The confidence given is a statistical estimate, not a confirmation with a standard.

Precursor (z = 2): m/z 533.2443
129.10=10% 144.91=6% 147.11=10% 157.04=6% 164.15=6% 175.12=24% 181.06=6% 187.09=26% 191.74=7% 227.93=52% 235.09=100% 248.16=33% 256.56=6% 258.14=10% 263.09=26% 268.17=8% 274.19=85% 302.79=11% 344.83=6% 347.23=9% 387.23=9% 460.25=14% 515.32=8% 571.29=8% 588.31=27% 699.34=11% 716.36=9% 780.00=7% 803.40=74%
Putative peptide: C(mmts)LSQQADVR - confident, 99%
Modified residues: methylthio (MMTS) blocking on C1 | Formula: C41H72N14O15S2 | Monoisotopic mass: 1064.4743 Da | Precursor mass error: -0.2 ppm | Share of listed intensity explained: 61% | Backbone bonds with an ion: 6 of 8 | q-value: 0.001 | Organism: Homo sapiens | Measured neutral mass: 1064.474 Da | Residues the ladder does not order: C1-L2, A6-D7
Peak annotations:
235.09,a2
274.19,y2
803.40,y7
588.31,y5
263.09,b2
175.12,y1
460.25,y4
699.34,y6-NH3
716.36,y6
571.29,y5-NH3

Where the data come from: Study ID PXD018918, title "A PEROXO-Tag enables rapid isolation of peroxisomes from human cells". Origin (species): Homo sapiens. The sample: strain: HEK293T; material: whole-cell lysate; extract: none (whole-cell digest); pool: Control-PEROXO and HA-PEROXO cells combined, high pH fractionated. Peptides were produced with trypsin as the protease. Source instrument: Q Exactive HF-X.